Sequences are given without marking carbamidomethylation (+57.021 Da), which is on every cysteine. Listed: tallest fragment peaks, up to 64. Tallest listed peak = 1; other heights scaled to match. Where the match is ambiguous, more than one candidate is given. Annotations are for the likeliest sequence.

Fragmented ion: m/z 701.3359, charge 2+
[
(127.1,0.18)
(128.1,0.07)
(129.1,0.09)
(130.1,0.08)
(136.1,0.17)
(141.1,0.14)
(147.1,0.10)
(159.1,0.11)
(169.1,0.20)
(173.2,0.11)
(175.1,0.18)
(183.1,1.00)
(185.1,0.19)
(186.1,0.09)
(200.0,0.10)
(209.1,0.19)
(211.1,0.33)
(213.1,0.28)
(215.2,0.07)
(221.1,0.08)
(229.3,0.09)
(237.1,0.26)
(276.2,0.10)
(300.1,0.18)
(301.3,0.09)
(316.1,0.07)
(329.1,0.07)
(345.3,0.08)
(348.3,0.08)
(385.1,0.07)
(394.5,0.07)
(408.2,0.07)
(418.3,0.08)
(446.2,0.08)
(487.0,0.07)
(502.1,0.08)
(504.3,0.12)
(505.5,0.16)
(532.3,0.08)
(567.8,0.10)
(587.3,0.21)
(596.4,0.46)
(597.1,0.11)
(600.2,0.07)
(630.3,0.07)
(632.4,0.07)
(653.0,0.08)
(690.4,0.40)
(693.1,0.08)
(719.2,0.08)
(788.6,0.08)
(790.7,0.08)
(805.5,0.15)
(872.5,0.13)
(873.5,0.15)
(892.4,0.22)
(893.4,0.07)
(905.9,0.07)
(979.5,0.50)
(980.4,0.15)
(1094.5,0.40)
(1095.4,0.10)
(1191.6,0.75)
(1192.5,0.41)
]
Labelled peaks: 175.1 y(1) | 276.2 y(2) | 504.3 y(4) | 690.4 y(5) | 805.5 y(6) | 892.4 y(7) | 979.5 y(8) | 1094.5 y(9) | 1191.6 y(10) | 596.4 y(10)(2+) | 653.0 y(11)(2+) | 211.1 b(2) | 587.3 y(10)-18(2+) | 183.1 a(2) | 159.1 imm. W | 893.4 y(7) M+1 | 980.4 y(8) M+1 | 1095.4 y(9) M+1 | 1192.5 y(10) M+1
ID: PLPDSSDWEVTR
P(correct): 0.99
Alternative assignments: none
Mods: none
Bonds covered: 10 of 11
Source protein: Fatty acid synthase (MSMEI_4637, I7GCU8)
Location: 2592-2603
Taxon: Mycolicibacterium smegmatis
Observed mass: 1400.657 Da
Order not fixed by the main ion series: E9-V10

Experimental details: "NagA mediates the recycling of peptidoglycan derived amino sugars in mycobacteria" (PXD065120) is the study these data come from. Organism of origin: Mycolicibacterium smegmatis. The sample: material: whole cells; medium: Middlebrook 7H9; time: mid-exponential phase (OD600 0.8); genotype: nagA deletion mutant. The enzyme used for digestion was trypsin. MS used: Orbitrap Fusion. Fragment masses are of low resolution, good to about 0.5 m/z.